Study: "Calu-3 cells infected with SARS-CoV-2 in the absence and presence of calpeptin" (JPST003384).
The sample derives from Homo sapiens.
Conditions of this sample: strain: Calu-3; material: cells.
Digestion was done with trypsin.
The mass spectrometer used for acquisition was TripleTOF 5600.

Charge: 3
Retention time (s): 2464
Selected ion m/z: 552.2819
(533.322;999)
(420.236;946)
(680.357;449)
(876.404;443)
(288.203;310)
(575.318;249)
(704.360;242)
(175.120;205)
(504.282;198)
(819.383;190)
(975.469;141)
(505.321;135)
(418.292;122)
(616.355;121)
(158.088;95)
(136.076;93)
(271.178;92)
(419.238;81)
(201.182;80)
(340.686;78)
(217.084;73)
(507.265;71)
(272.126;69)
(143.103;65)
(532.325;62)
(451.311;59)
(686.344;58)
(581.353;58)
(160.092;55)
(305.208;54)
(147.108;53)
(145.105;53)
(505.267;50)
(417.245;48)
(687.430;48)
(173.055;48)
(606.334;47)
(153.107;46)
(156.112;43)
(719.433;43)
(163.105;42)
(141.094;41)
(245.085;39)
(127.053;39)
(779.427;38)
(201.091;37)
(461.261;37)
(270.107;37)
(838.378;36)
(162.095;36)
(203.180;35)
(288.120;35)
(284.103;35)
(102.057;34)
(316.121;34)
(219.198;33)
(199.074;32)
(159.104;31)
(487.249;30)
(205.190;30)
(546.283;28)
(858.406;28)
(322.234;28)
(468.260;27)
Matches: {"(+304.21)-DLM(+15.99)VGDEASELR": "99%"}
Mods: an iTRAQ 8-plex tag on the N-terminus and oxidation on M3; Calculated mass: 1653.8187 Da; Precursor error: +3.1 ppm; Backbone bonds with an ion: 11 of 11; Protein: Actin-related protein 2 (ACTR2, P61160); Species: Homo sapiens; Precursor neutral mass: 1653.824 Da; Residues the ladder does not order: none
Explained peaks: {"175.120": "y1", "288.203": "y2", "417.245": "y3", "504.282": "y4", "575.318": "y5", "704.360": "y6", "819.383": "y7", "876.404": "y8", "975.469": "y9", "420.236": "b1", "533.322": "b2", "680.357": "b3", "779.427": "b4", "271.178": "y2-NH3", "487.249": "y4-NH3", "686.344": "y6-H2O", "858.406": "y8-H2O", "505.321": "a2", "546.283": "prec-H2O^3+", "173.055": "internal GD", "270.107": "internal EAS-H2O", "272.126": "internal VGD", "288.120": "internal EAS"}